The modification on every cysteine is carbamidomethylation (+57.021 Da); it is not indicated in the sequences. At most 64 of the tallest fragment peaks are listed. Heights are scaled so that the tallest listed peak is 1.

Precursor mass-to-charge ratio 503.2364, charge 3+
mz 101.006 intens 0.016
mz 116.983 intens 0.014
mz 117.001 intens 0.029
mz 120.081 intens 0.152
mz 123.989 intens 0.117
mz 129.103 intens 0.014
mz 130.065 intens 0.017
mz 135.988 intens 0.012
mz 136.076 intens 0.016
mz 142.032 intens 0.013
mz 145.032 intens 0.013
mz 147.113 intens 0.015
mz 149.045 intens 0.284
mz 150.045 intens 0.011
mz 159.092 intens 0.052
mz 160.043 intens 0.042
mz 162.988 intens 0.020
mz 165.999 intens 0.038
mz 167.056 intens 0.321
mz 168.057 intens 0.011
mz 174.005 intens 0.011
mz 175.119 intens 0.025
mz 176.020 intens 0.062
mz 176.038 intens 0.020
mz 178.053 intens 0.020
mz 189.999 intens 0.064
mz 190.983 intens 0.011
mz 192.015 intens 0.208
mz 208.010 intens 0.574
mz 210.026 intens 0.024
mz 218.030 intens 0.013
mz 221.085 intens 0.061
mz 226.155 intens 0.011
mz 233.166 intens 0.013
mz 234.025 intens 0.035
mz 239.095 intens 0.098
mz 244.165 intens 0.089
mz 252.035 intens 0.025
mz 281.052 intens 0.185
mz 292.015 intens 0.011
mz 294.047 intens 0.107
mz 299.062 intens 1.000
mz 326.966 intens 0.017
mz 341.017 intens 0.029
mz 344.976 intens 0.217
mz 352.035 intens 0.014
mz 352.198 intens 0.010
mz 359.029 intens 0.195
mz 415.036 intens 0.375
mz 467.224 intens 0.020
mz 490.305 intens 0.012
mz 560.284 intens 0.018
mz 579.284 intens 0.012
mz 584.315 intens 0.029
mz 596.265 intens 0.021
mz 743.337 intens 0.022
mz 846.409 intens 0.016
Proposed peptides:
  EHQALWFEYER | 0.90
Modified residues: none | Molecular formula: C70H94N18O20 | Calculated monoisotopic mass: 1506.6892 Da | Precursor error: -1.2 ppm | Intensity explained: 7% | Bonds covered: 5 of 10 | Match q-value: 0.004 | Stretches of unproven order: E1-L5, Y9-E10
Assignments:
mz,ion
120.08,imm F
136.08,imm Y
159.09,imm W
175.12,y1
467.22,y3
579.28,b5
596.27,y4
743.34,y5

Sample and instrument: For digestion, trypsin was used. Instrument = Orbitrap Fusion. Fragments with a clear isotope pattern were recalculated as singly charged ions.